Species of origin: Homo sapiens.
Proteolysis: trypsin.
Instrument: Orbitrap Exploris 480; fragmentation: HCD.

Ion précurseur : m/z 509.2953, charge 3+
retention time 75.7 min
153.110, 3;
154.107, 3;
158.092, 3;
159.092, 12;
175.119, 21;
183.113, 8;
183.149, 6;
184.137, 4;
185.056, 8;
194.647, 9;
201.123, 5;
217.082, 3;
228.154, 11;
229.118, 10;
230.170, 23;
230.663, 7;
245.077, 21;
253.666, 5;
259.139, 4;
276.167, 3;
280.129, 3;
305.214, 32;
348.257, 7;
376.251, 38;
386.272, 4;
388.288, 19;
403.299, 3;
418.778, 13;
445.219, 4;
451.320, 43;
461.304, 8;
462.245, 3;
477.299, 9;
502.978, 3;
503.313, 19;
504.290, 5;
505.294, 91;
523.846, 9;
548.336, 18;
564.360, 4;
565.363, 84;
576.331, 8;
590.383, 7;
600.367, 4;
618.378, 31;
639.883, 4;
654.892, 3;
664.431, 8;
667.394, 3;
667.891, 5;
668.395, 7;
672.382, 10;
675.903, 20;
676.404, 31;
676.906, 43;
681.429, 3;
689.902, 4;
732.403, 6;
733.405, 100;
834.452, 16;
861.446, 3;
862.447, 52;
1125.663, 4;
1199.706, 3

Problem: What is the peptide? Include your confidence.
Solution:
  (tmtpro)-AELDEVNK(tmtpro) [99%]

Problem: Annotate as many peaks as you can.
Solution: y1 (451.320); y2 (565.363); y3 (664.431); b1 (376.251); b2 (505.294); b3 (618.378); b4 (733.405); b5 (862.447); y2-NH3 (548.336); b3-H2O (600.367); a1 (348.257); a2 (477.299); a3 (590.383); a5 (834.452); int. LD-CO (201.123); int. DE-CO (217.082); int. LD (229.118); int. DE (245.077); cleaved tag (305.214)

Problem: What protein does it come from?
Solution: Lamin-B2 (LMNB2, Q03252), residues 126 to 133.

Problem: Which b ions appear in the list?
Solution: b1, b2, b3, b4 and b5.